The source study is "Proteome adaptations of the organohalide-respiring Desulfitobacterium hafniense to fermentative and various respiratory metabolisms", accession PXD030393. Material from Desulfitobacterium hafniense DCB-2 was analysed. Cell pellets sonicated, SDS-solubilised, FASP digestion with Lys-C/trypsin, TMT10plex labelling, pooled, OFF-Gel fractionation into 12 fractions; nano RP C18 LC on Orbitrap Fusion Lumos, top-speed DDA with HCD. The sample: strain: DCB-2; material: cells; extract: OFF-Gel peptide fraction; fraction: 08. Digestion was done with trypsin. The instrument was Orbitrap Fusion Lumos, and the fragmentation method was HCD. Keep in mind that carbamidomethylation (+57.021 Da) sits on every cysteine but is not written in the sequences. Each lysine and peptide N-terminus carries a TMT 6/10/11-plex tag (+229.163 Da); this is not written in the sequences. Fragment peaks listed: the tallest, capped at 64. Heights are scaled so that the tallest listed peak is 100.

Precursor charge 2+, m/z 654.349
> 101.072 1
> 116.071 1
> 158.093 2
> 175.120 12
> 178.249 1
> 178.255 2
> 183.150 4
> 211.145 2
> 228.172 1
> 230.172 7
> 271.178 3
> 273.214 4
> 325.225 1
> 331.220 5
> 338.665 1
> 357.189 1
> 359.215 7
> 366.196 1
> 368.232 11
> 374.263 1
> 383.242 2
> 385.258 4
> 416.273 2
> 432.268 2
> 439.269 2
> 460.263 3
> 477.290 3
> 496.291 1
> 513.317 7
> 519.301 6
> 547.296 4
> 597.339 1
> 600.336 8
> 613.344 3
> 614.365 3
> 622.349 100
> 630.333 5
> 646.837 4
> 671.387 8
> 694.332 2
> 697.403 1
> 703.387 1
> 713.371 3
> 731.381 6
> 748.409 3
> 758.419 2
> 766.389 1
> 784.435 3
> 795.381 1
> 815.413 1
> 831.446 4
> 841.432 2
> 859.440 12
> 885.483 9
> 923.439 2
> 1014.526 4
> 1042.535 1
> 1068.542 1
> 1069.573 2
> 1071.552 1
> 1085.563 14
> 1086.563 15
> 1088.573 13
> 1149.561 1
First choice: ETSM(ox)TQPLR
Probability correct: 0.99
Mods: oxidation on M4
Molecular formula: C51[13C]4H95N14[15N]O19S
Cleavages seen: 7 of 8
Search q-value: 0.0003
Protein: Glycoside hydrolase family 18 (Dhaf_4489, B8FWJ2)
Location: 35-43
Precursor neutral mass: 1306.683 Da
Termini: one end was not made by the enzyme
Labelled peaks: 622.349 (precursor-CH4SO^2), 175.120 (y1), 859.440 (b6-CH4SO), 368.232 (y3-NH3), 885.483 (y8-CH4SO), 513.317 (y4), 230.172 (cleaved tag), 359.215 (b1), 519.301 (a3), 731.381 (b5-CH4SO), 331.220 (a1), 630.333 (b4-CH4SO), 547.296 (b3), 385.258 (y3), 460.263 (b2), 614.365 (y5), 784.435 (y7-CH4SO), 271.178 (y2-NH3), 923.439 (b6), 694.332 (b4), 158.093 (y1-NH3), 1069.573 (b8-CH4SO), 432.268 (a2), 697.403 (y6-CH4SO), 597.339 (y5-NH3), 795.381 (b5), 496.291 (y4-NH3), 101.072 (imm. Q)